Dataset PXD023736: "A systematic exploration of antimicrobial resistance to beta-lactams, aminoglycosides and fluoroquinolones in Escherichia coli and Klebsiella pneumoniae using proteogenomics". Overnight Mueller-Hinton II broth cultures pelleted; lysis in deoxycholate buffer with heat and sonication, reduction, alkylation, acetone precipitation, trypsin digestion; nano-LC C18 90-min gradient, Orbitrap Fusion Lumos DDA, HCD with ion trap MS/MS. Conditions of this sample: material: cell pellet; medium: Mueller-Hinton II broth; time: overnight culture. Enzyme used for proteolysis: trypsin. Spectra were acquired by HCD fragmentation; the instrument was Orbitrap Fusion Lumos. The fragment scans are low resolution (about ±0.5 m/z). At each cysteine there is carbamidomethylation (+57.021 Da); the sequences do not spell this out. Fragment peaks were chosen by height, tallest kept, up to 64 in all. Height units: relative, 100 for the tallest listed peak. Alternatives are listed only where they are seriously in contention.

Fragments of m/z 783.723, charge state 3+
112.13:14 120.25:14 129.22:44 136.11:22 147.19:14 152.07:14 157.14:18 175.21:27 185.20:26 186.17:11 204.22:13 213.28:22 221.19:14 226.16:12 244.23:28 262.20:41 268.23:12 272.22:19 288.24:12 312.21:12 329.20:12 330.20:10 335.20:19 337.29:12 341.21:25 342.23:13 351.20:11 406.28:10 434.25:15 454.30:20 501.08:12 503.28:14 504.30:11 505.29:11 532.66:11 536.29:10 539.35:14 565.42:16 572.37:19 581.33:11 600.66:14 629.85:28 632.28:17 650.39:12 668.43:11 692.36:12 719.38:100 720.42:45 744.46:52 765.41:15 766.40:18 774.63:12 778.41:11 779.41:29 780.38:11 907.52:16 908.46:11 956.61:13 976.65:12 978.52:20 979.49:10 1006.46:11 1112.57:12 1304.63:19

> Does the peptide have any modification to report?
No.

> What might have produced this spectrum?
SPVNHNVDHEEIAKFEAVASR
Probability correct: 99%
Could also be: none

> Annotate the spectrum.
262.20 [y2] | 779.41 [y7] | 629.85 [b11 2+] | 175.21 [y1] | 185.20 [b2] | 978.52 [y9] | 454.30 [y8 2+] | 157.14 [a2 or y1-H2O] | 632.28 [y6 or b6-NH3] | 907.52 [y8] | 565.42 [b10 2+] | 120.25 [imm F] | 503.28 [y5] | 268.23 [b5 2+] | 976.65 [y17 2+] | 780.38 [y7 M+1] | 908.46 [y8 M+1] | 979.49 [y9 M+1]

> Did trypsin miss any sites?
The missed-cleavage count is 1, with no cut after K14.

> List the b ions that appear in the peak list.
b2, b5, b10 and b11.

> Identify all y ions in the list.
y1, y2, y5, y7, y8, y9 and y17.